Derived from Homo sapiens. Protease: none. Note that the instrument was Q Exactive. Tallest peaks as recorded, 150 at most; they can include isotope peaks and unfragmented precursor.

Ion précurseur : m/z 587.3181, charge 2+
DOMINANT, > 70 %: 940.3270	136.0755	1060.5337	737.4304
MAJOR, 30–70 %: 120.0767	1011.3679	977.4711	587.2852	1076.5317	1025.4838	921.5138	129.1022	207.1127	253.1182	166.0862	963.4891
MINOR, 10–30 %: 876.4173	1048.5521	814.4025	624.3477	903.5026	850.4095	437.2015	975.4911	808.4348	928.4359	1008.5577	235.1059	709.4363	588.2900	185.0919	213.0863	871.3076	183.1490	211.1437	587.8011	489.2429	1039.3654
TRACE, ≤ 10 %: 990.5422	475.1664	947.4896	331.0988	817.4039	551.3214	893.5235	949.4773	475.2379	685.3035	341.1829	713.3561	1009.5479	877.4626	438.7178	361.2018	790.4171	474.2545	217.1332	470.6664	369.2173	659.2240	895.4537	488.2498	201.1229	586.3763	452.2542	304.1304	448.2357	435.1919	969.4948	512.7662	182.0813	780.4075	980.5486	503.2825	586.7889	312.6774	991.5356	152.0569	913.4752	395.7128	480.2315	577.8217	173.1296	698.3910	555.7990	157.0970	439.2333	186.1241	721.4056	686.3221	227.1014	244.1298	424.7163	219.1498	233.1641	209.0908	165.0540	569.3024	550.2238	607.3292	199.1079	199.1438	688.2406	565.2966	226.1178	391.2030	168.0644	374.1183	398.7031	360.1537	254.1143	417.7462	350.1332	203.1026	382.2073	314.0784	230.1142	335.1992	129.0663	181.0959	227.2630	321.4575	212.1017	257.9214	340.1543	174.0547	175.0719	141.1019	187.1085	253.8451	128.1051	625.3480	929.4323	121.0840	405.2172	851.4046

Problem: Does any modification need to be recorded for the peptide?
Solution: No, nothing to report.

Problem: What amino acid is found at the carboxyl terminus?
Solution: Phenylalanine, written F.

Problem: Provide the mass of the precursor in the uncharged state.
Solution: It is 1172.622 Da, since (m/z − 1.00728) × 2 gives that value.

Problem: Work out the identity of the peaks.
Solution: 166.0862 is y(1), 183.1490 is a(2), 211.1437 is b(2), 235.1059 is y(2)-H2O, 253.1182 is y(2), 340.1543 is y(3), 369.2173 is b(6)^2, 417.7462 is b(7)^2, 437.2015 is y(4), 452.2542 is b(8)-H2O^2, 624.3477 is PIRQE internal, 625.3480 is PIRQE internal+i, 709.4363 is a(6), 737.4304 is b(6), 850.4095 is y(7), 893.5235 is a(8), 903.5026 is b(8)-H2O, 921.5138 is b(8), 963.4891 is y(8), 990.5422 is b(9)-H2O, 1060.5337 is y(9)

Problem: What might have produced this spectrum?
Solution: LPIRQEPSSF (0.99)